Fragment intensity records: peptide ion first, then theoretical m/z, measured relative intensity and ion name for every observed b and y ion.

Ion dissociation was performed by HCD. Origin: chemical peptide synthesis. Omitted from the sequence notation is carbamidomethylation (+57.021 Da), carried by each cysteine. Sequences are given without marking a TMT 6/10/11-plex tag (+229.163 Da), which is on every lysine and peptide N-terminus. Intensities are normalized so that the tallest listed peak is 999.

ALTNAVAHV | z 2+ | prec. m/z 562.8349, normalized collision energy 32
255.145:999 <y2>
870.525:889 <b7>
700.419:619 <b5>
799.488:559 <b6>
326.182:340 <y3>
504.295:330 <b8++>
629.382:220 <b4>
414.291:80 <b2>
301.207:60 <b1>
515.339:60 <b3>
425.251:30 <y4>
496.288:10 <y5>

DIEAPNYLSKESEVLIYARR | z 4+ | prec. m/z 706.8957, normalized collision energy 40
658.361:999 <b4>
587.324:899 <b3>
175.119:819 <y1>
345.197:509 <b1>
869.457:340 <b6>
458.281:300 <b2>
565.320:130 <y4>
445.782:100 <y7++>
396.248:80 <y6++>
678.405:80 <y5>
840.486:80 <y12++>
1032.520:80 <b7>
339.706:70 <y5++>
402.257:70 <y3>
968.009:70 <b13++>
553.819:50 <y9++>
791.489:50 <y6>
903.488:50 <b12++>
283.164:40 <y4++>
723.074:40 <y16+++>
859.972:40 <b11++>
897.028:40 <y13++>
755.414:30 <b5>
1017.543:30 <b14++>
1084.107:30 <y16++>
331.220:20 <y2>
598.354:20 <y13+++>
746.753:20 <y17+++>
795.451:20 <b10++>
796.970:20 <y11++>
884.155:20 <b19+++>
978.559:20 <y14++>
1019.600:20 <y8>
1074.085:20 <b15++>
1106.632:20 <y9>
1145.604:20 <b8>
201.632:10 <y3++>
652.709:10 <y14+++>
1035.581:10 <y15++>
1119.626:10 <y17++>

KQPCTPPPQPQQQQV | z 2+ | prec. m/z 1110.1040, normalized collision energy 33
1073.618:999 <b5>
727.373:659 <y6>
715.487:529 <b2>
1146.590:509 <y10>
1492.835:450 <b9>
746.921:380 <b9++>
587.428:240 <b1>
1049.537:210 <y9>
859.477:130 <b11++>
972.570:130 <b4>
923.506:120 <b12++>
987.535:110 <b13++>
952.485:90 <y8>
1051.564:80 <b14++>
502.262:70 <y4>
246.145:60 <y2>
1170.671:50 <b6>
374.203:40 <y3>
634.365:40 <b7++>
795.447:20 <b10++>
1247.638:20 <y11>
1267.723:20 <b7>
1504.721:20 <y13>
1717.946:20 <b11>
682.892:10 <b8++>
812.539:10 <b3>
855.432:10 <y7>

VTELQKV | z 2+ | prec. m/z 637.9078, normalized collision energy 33
579.368:999 <b6++>
946.577:939 <y6>
329.239:799 <b1>
559.329:460 <b3>
716.487:440 <y4>
475.344:320 <y2>
603.403:280 <y3>
672.413:280 <b4>
800.472:260 <b5>
845.529:230 <y5>
430.286:210 <b2>